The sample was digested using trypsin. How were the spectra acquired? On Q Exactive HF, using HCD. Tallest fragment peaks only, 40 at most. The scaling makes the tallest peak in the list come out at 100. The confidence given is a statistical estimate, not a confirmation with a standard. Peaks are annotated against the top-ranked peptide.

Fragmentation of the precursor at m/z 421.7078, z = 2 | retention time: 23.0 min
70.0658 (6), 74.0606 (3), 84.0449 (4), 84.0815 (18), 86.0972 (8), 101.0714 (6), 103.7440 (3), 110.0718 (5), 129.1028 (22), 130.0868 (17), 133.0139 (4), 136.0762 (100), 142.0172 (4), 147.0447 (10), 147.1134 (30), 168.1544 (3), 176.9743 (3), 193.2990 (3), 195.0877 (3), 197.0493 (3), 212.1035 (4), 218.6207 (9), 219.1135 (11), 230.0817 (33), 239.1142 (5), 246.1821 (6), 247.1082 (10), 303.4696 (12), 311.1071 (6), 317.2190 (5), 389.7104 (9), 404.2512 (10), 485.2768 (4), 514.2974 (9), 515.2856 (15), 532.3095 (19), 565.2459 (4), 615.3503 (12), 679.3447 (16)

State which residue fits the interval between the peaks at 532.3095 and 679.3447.
They sit 147.0352 apart, and that matches methionine (M) with oxidation (residue mass 147.0354).

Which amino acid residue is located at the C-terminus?
Lysine, symbol K.

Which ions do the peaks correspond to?
- y1 +K, 147.1134
- y3 +GL, 317.2190
- y4 +S, 404.2512
- y5 +Q, 532.3095
- y6 +M[Oxidation], 679.3447
- b2 +YM[Oxidation], 311.1071
- y1-H2O, 129.1028
- y1-NH3, 130.0868
- y5-H2O, 514.2974
- y5-NH3, 515.2856
- y6-CH4SO, 615.3503
- b2-CH4SO, 247.1082
- precursor-CH4SO 2+, 389.7104
- immonium Q-NH3, 84.0449
- immonium K-NH3, 84.0815
- immonium L/I, 86.0972
- immonium Q, 101.0714
- immonium Y, 136.0762

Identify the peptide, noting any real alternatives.
1) YM[Oxidation]QSGLK [0.99]

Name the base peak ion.
The ion observed at m/z 136.0762 is immonium Y. It represents the immonium ion of tyrosine.

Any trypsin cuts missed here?
No.